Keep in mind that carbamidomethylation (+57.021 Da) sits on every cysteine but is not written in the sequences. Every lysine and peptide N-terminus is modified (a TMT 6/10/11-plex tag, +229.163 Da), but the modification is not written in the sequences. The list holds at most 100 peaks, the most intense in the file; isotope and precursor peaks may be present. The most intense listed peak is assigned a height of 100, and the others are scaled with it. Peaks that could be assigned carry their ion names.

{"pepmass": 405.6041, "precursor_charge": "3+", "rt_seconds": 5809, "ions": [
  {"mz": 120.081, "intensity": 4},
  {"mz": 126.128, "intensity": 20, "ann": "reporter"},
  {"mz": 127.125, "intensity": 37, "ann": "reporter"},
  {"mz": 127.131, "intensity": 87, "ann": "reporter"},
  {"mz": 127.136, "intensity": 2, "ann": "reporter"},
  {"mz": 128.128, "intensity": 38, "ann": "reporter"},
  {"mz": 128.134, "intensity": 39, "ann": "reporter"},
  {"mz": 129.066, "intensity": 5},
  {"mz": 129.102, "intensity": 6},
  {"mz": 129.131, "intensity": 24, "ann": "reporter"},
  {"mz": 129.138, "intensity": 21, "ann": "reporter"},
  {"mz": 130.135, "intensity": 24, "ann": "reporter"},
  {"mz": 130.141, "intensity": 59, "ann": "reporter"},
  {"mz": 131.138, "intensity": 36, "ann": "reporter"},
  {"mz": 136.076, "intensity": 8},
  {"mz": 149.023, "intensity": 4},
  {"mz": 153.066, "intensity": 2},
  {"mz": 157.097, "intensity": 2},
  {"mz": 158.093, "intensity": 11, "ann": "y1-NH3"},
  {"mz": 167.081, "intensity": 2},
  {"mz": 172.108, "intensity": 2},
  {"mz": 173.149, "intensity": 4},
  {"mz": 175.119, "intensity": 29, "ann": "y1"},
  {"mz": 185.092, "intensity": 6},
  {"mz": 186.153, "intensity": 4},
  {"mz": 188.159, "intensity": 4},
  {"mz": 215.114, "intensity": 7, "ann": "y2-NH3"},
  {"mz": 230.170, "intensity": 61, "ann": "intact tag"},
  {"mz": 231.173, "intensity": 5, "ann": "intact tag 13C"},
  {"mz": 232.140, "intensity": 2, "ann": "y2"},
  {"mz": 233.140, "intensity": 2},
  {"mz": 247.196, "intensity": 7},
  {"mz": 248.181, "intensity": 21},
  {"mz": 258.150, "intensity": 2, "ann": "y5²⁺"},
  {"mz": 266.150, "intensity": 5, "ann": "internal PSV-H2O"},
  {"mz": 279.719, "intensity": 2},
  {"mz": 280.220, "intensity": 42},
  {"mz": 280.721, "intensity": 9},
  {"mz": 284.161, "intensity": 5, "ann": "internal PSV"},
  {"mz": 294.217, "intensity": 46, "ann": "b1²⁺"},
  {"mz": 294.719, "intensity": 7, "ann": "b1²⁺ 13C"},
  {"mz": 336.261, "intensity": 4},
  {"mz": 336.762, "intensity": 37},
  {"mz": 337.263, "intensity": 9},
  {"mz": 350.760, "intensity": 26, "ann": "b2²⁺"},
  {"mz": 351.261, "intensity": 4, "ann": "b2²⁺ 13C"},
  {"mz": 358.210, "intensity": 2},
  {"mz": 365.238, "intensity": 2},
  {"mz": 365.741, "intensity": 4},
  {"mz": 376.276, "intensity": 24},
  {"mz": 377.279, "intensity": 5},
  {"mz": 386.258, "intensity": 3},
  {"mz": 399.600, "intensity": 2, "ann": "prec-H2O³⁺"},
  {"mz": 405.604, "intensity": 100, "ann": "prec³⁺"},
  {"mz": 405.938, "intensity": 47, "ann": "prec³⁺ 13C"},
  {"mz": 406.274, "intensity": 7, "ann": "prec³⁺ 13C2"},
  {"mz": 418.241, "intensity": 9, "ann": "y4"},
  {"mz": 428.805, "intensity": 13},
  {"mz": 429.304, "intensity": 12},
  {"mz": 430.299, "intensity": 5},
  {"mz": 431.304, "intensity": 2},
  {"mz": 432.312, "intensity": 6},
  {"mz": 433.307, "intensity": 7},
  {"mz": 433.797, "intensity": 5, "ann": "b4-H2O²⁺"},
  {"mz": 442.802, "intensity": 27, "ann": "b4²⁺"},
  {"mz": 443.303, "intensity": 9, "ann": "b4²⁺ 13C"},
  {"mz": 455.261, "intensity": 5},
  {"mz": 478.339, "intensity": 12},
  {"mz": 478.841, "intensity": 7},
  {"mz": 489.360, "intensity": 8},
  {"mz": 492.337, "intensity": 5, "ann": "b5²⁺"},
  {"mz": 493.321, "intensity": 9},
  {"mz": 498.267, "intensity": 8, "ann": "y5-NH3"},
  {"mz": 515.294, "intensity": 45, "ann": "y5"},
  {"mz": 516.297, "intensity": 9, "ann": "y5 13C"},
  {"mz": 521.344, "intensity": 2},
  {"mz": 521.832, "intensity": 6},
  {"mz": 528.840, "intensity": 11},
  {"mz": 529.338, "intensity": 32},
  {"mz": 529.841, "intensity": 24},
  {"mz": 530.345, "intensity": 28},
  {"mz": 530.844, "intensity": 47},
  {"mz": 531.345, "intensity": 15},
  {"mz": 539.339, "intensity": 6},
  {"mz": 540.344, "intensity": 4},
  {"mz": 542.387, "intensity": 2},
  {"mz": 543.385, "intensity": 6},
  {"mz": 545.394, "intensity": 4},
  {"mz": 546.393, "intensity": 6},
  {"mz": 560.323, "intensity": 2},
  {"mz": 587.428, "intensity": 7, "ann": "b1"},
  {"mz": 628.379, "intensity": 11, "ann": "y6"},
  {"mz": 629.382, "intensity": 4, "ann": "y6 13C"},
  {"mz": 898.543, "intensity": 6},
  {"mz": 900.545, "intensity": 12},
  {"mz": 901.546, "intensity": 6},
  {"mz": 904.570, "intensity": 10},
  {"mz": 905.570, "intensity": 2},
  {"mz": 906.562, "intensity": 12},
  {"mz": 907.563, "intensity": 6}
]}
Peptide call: KIPSVGR - 0.99
Monoisotopic mass: 1213.7912 Da | Precursor mass error: -0.6 ppm | Share of listed intensity explained: 61% | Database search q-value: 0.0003 | Protein match: Peroxidasin homolog (PXDN, Q92626) | Position in protein: 1355-1361

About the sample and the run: The sample analysed here came from Homo sapiens. Experimental condition: material: lung tissue; clinical group: never-smoker lung adenocarcinoma without EGFR or ALK alteration; extract: tryptic peptides, high-pH reversed-phase fraction, global proteome; fraction: 23. enzyme=trypsin. Fragmentation: HCD; instrument: Q Exactive.